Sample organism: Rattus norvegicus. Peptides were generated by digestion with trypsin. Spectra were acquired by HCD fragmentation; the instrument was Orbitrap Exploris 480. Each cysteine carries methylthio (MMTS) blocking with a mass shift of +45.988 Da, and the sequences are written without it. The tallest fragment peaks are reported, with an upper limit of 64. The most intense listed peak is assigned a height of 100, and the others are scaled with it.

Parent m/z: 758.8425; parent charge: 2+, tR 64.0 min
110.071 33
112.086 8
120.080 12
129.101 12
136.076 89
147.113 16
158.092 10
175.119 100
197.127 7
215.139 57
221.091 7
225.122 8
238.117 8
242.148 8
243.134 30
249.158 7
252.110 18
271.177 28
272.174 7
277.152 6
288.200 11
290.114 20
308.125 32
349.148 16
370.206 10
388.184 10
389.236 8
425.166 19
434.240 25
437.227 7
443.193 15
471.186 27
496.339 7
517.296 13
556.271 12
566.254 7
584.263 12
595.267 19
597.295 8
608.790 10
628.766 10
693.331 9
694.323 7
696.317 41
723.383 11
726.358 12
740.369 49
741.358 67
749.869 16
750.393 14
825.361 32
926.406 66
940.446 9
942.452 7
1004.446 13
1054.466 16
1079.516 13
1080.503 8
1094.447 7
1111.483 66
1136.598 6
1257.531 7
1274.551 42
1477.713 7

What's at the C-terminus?
Arginine, written R.

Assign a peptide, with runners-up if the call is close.
EIYGQTETGITCR (very high)

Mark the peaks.
112.086 is imm R-NH3 | 136.076 is imm Y | 158.092 is y1-NH3 | 175.119 is y1 | 215.139 is a2 | 221.091 is internal YG | 225.122 is b2-H2O | 243.134 is b2 | 349.148 is internal YGQ | 388.184 is b3-H2O | 425.166 is y3 | 595.267 is y5 | 694.323 is y12++ | 696.317 is y6 | 825.361 is y7 | 926.406 is y8 | 1054.466 is y9 | 1111.483 is y10 | 1257.531 is y11-NH3 | 1274.551 is y11

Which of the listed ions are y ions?
y1, y3, y5, y6, y7, y8, y9, y10, y11 and y12.

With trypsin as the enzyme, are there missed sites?
Count: 0.